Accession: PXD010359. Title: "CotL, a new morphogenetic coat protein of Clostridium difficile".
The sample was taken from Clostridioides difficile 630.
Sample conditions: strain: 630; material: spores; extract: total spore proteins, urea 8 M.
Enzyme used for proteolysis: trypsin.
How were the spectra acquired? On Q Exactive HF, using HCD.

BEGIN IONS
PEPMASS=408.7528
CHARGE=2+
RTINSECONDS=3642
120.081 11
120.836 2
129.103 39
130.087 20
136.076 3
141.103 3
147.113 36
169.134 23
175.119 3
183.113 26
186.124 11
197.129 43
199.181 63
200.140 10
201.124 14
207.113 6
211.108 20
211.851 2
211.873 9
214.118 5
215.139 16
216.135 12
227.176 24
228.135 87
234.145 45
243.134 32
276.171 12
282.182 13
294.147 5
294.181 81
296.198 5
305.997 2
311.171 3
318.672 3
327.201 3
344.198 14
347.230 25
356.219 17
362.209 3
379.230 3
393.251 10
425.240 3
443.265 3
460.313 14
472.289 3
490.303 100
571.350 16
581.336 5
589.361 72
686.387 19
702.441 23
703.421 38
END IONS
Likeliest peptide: LNVPVFK (prob. 0.99)
PTMs: none
Elemental formula: C40H65N9O9
Precursor error: +0.6 ppm
Explained intensity: 56%
Source protein: D-aminoacyl-tRNA deacylase (CD630_03530, Q18D87)
Position in protein: 291-297
Ions assigned: 147.113 y1; 294.181 y2; 393.251 y3; 490.303 y4; 703.421 y6; 228.135 b2; 327.201 b3; 129.103 y1-H2O; 130.087 y1-NH3; 276.171 y2-H2O; 472.289 y4-H2O; 686.387 y6-NH3; 211.108 b2-NH3; 200.140 a2; 169.134 internal VP-CO; 186.124 internal NV-CO; 197.129 internal VP; 214.118 internal NV; 296.198 internal VPV; 311.171 internal NVP; 344.198 internal PVF; 443.265 internal VPVF; 120.081 Imm-F